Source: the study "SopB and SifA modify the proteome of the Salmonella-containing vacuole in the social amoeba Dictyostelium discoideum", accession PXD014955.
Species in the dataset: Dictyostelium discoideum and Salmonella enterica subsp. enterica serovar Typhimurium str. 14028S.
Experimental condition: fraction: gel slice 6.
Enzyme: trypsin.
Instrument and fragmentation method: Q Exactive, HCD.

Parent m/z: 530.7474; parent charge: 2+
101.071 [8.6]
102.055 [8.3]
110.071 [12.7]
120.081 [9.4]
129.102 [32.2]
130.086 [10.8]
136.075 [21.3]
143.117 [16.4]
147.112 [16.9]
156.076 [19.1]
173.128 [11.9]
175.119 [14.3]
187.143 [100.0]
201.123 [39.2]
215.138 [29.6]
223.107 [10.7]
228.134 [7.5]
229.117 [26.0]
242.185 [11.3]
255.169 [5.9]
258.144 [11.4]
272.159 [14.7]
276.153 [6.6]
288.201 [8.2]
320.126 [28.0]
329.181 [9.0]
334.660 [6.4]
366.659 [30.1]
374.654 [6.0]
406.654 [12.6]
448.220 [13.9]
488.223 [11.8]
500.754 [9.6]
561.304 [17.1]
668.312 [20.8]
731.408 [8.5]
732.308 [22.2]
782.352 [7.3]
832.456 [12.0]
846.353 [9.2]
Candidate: TINPM(+15.99)GGFAH, probability 0.65
Observed mass: 1059.480 Da
Fragment matches: 156.08: y1 +H, 488.22: y5, 732.31: y7 +PM(+15.99), 366.66: y7²⁺, 846.35: y8 +N, 215.14: b2 +TI, 329.18: b3 +N, 668.31: y7-CH4SO, 334.66: y7-CH4SO²⁺, 782.35: y8-CH4SO, 187.14: a2, 110.07: immonium H, 120.08: immonium F